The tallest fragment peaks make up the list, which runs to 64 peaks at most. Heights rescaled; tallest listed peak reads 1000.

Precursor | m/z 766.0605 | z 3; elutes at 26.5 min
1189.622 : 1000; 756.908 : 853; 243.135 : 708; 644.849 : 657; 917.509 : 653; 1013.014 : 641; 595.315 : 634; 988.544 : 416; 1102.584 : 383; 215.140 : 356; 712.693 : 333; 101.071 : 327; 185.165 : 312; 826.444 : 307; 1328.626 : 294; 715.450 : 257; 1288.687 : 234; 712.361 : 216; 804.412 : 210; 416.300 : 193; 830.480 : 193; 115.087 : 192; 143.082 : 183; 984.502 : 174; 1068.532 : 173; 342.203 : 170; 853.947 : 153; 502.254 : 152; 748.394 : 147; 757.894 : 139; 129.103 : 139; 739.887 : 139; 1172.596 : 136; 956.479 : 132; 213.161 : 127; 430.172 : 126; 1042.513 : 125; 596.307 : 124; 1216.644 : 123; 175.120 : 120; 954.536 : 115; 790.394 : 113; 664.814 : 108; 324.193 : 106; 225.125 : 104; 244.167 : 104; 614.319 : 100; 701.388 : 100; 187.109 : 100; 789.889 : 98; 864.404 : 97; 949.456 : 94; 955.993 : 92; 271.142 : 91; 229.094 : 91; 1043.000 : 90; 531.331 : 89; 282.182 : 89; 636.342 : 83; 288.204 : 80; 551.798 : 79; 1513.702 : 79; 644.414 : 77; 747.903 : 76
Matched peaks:
- 502.25: y(4)
- 1328.63: y(11)
- 664.81: y(11)^2
- 1513.70: y(13)
- 864.40: y(15)^2
- 949.46: y(17)^2
- 1042.51: y(19)^2
- 213.16: b(2)
- 129.10: y(1)-18
- 282.18: b(3)-18
- 185.17: a(2)
- 101.07: Imm-Q
Best candidate: VISVAVDVGQPEDDLKEPEEK
P(correct): 90%
Also possible: AAQGGGFVEYVFDKPGKGDQPK via the M+1 peak [5%]
Different peptides fit this precursor.
Modifications: none
Chemical formula: C99H162N24O38
Bonds covered: 6 of 20
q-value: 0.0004
Source protein: Argininosuccinate synthase (argG, P61527)
Location: 31-51
Organism: Methanococcus maripaludis
Observed mass: 2295.160 Da
Likely interfering peptide: ELVSNASDALDKLR [z=2] - y(1) 175.12, b(2) 243.14, y(2) 288.20, b(3) 342.20, y(3) 416.30, b(6) 614.32, y(5) 644.41, y(6) 715.45, y(7) 830.48, y(8) 917.51, y(9) 988.54, y(10) 1102.58, y(11) 1189.62, y(12) 1288.69

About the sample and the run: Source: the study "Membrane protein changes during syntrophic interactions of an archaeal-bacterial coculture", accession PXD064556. Species listed for the study: Nitratidesulfovibrio vulgaris str. Hildenborough and Methanococcus maripaludis S2. Cleavage enzyme: trypsin. These are HCD spectra acquired on Orbitrap Exploris 480.